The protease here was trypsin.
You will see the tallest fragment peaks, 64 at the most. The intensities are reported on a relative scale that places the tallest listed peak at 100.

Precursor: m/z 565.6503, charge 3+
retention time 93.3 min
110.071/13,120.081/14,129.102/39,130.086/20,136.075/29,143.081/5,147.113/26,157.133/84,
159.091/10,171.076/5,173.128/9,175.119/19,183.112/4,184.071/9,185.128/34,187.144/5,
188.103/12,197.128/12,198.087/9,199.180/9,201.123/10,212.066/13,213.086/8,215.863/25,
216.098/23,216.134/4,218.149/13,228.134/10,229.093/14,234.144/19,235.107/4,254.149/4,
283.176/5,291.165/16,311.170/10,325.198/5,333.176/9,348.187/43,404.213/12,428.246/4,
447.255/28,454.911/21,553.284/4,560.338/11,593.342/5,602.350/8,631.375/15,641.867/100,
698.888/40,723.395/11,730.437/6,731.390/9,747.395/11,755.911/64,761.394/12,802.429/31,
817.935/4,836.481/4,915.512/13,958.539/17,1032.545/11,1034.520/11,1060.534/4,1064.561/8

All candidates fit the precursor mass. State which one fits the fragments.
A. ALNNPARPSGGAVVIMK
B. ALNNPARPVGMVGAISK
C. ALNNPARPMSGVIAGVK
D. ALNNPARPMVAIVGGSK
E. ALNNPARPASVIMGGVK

Option: D; peptide: ALNNPARPMVAIVGGSK.

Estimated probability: 99%
Matched peaks:
641.867 y13^2
157.133 a2
755.911 y15^2
348.187 y4
698.888 y14^2
129.102 y1-H2O
185.128 b2
447.255 y5
147.113 y1
130.086 y1-NH3
234.144 y2
958.539 y10
291.165 y3
631.375 y7
229.093 internal NN
747.395 y15-NH3^2
560.338 y6
228.134 internal LN
1064.561 b10
730.437 y8
325.198 internal PAR
593.342 y12^2
216.134 y2-H2O